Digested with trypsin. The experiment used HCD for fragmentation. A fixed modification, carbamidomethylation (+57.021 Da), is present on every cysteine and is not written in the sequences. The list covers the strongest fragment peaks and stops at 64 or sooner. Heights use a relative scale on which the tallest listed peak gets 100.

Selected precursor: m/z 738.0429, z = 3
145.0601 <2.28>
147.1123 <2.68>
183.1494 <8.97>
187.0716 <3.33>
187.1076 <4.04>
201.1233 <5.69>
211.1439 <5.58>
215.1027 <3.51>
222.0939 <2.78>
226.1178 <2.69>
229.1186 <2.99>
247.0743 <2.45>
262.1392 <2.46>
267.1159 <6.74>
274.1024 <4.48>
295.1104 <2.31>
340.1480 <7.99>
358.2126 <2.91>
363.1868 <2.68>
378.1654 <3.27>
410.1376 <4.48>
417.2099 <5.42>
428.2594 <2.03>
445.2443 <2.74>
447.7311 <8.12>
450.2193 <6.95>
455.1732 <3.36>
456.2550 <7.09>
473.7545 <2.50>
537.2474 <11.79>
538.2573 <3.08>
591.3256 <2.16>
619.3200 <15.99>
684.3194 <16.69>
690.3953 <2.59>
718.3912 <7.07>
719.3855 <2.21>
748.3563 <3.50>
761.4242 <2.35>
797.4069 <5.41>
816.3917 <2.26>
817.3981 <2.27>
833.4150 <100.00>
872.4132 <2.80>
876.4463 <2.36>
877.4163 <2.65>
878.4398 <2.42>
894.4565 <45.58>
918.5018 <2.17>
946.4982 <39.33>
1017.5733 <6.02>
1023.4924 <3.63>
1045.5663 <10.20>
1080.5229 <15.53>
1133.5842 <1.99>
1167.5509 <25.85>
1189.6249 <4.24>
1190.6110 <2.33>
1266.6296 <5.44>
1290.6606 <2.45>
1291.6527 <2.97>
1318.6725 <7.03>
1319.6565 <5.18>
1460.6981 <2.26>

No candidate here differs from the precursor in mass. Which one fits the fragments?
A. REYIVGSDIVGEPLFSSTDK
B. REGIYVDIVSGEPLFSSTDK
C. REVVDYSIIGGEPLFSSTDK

Option: B; peptide: REGIYVDIVSGEPLFSSTDK. Matched fragment ions of the b and y series: 14 for A, 23 for B and 13 for C.

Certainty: 99%
Fragment assignments:
- internal SG, 145.0601
- y1, 147.1123
- internal PL-CO, 183.1494
- internal EG, 187.0716
- internal VS, 187.1076
- internal DI-CO, 201.1233
- internal PL, 211.1439
- internal VD, 215.1027
- internal DI, 229.1186
- y2, 262.1392
- internal SGE, 274.1024
- internal PLF, 358.2126
- y3, 363.1868
- internal YVD, 378.1654
- b7(2+), 417.2099
- a4, 428.2594
- internal PLFS, 445.2443
- y8(2+), 447.7311
- y4, 450.2193
- b4, 456.2550
- b8(2+), 473.7545
- y5, 537.2474
- a5, 591.3256
- b5, 619.3200
- y6, 684.3194
- a6, 690.3953
- b6, 718.3912
- y7, 797.4069
- b7-NH3, 816.3917
- b7-NH3 13C, 817.3981
- b7, 833.4150
- y8-H2O, 876.4463
- y8-NH3, 877.4163
- y8, 894.4565
- a8, 918.5018
- b8, 946.4982
- a9, 1017.5733
- y9, 1023.4924
- b9, 1045.5663
- y10, 1080.5229
- y11, 1167.5509
- b11, 1189.6249
- y12, 1266.6296
- a12, 1290.6606
- a12 13C, 1291.6527
- b12, 1318.6725